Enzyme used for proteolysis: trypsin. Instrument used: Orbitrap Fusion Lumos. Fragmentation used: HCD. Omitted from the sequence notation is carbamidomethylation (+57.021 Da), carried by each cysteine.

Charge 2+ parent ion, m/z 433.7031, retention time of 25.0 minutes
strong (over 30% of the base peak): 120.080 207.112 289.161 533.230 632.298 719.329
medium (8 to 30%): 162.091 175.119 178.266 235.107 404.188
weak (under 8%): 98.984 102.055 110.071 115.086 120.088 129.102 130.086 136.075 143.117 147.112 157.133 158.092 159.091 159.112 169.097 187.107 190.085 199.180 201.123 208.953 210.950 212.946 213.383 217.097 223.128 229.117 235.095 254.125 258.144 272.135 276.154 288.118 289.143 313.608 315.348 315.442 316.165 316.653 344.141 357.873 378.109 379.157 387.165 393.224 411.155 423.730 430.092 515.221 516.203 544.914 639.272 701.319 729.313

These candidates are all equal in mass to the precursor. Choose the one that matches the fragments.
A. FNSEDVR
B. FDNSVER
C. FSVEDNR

Best fit: C

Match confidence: very high
Identified fragments: y1 at 175.12; y2 at 289.16; y3 at 404.19; y4 at 533.23; y5 at 632.30; y5++ at 316.65; y6 at 719.33; b2 at 235.11; y1-NH3 at 158.09; y2-NH3 at 272.14; y3-NH3 at 387.17; y4-H2O at 515.22; y4-NH3 at 516.20; y6-H2O at 701.32; b2-H2O at 217.10; b3-H2O at 316.17; a2 at 207.11; internal SV-CO at 159.11; internal SV-H2O at 169.10; internal SV at 187.11; internal VE-CO at 201.12; internal VE at 229.12; E immonium at 102.06; F immonium at 120.08